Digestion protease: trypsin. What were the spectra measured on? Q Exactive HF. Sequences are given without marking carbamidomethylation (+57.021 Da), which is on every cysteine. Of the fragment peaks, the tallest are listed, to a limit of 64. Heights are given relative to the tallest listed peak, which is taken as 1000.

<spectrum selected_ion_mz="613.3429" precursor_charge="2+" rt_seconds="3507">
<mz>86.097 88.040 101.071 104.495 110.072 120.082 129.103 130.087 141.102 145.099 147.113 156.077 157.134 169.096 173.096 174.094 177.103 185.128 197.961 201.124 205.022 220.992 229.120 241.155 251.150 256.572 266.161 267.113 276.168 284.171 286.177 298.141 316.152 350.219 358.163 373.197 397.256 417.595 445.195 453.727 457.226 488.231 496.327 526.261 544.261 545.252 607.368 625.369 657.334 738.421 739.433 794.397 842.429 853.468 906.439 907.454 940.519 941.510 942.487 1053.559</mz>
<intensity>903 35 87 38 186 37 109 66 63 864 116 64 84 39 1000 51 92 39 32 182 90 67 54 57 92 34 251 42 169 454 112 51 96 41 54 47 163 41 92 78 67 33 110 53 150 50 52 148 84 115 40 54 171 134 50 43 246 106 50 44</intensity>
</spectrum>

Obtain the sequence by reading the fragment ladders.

Given a precursor m/z of 613.3429 and a charge of 2+, the neutral mass equals 1224.671 Da.

From a start of water plus a proton (19.018), the y ions read from the C-terminal end:
y1 147.113: +128.095 = K
y2 284.171: +137.058 = H
y3 397.256: +113.085 = L/I
y4 496.327: +99.071 = V
y5 625.369: +129.042 = E
y7 853.468: +228.099 = a mass that would fit D + L/I, or E + V, or M + P, or N + N
y8 940.519: +87.051 = S
Delta (MH+ - last y): 285.16 = a mass that would fit E + R, or V + W

Reading from the N-terminal end, the b series starts at a proton (1.007):
b 286.177: +285.170 = unidentified residues
b 488.231: +202.054 = a mass that would fit D + S

Joining the ladders at b 488.231 and y 853.468: 115.01 = D
Joining the ladders at b 488.231 and y 625.369: 113.09 = L/I

Sequence with mass gaps: {285.170}SDLEVLHK. L = Leu or Ile.

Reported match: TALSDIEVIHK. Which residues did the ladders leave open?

- TAL: calculated 285.169, observed 285.170
Total: 1224.671 Da calculated, 1224.671 Da from the precursor.

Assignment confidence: 0.99
Fragment assignments: 147.11 y1 | 284.17 y2 | 397.26 y3 | 496.33 y4 | 625.37 y5 | 853.47 y7 | 940.52 y8 | 286.18 b3 | 488.23 b5 | 129.10 y1-H2O | 130.09 y1-NH3 | 266.16 y2-H2O | 607.37 y5-H2O | 145.10 a2 | 157.13 internal-AL-CO | 185.13 internal-AL | 201.12 internal-LS | 229.12 internal-DI | 251.15 internal-IH | 298.14 internal-LSD-H2O | 316.15 internal-LSD | 350.22 internal-VIH | 358.16 internal-DIE | 445.20 internal-SDIE | 457.23 internal-DIEV | 86.10 immonium L/I | 88.04 immonium D | 110.07 immonium H